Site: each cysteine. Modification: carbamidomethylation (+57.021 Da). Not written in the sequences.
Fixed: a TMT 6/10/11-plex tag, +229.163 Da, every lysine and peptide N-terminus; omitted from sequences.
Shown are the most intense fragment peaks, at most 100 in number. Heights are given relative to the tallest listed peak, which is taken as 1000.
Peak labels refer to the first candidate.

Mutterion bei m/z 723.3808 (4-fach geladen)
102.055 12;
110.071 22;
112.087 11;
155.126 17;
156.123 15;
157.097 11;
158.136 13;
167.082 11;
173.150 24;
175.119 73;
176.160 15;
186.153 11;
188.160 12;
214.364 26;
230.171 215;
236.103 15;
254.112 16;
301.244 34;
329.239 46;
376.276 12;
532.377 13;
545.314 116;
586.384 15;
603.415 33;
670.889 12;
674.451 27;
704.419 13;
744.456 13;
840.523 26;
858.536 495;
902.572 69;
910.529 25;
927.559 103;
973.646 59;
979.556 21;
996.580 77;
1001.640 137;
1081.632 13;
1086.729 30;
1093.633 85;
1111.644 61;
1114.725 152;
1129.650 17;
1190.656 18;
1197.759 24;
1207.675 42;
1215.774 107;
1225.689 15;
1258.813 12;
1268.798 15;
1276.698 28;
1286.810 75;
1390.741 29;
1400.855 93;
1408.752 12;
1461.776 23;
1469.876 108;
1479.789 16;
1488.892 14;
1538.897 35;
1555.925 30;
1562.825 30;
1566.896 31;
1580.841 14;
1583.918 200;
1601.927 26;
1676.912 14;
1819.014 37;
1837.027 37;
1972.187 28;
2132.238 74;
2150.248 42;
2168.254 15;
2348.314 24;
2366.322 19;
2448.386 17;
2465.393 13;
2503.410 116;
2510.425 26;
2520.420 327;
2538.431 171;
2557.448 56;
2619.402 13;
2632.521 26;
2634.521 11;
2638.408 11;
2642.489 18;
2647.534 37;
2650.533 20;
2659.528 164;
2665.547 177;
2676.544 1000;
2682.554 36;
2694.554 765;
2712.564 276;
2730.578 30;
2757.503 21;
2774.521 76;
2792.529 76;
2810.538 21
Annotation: 175.119 (y1 +R), 532.377 (y2 +K), 603.415 (y3 +A), 674.451 (y4 +A), 858.536 (y6 +PS), 329.239 (b1 +V), 545.314 (b3 +TD), 902.572 (b4 +K), 1001.640 (b5 +V), 1114.725 (b6 +L), 1215.774 (b7 +T), 1286.810 (b8 +A), 1400.855 (b9 +N), 586.384 (y3-NH3), 744.456 (y5-NH3), 840.523 (y6-H2O), 927.559 (y7-H3PO4), 1111.644 (y9-H3PO4), 1225.689 (y10-H3PO4), 1197.759 (b7-H2O), 1268.798 (b8-H2O), 1469.876 (b10-H3PO4), 1583.918 (b11-H3PO4), 301.244 (a1), 973.646 (a5), 1086.729 (a6), 1258.813 (a8), 112.087 (imm R-NH3), 230.171 (cleaved tag)
Call: VTDKVLTANS[Phospho]NPSS[Phospho]PSAAKR (prob. 0.95)
Modified residues: phosphorylation on S10 and phosphorylation on S14 | Calculated mass: 2889.4971 Da | Error: -1.0 ppm | Protein's organism: Homo sapiens | Observed mass: 2889.494 Da

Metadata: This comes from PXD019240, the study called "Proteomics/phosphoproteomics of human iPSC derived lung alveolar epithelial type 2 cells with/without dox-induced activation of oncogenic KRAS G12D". The sample was sourced from Homo sapiens. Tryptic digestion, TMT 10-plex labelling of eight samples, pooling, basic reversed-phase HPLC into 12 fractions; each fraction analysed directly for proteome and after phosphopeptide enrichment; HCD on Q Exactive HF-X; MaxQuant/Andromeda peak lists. Sample conditions: strain: iPSC line with NKX2-1 GFP and SFTPC tdTomato reporters; material: iPSC-derived alveolar epithelial type 2 cells; genotype: doxycycline-inducible KRAS G12D in AAVS1; extract: phosphopeptide enrichment; tmt mix: doxycycline vs vehicle. The protease here was trypsin. The data come from Q Exactive HF-X. These are deconvoluted peaks, so an ion of higher charge, the precursor included, can appear at its 1+ m/z.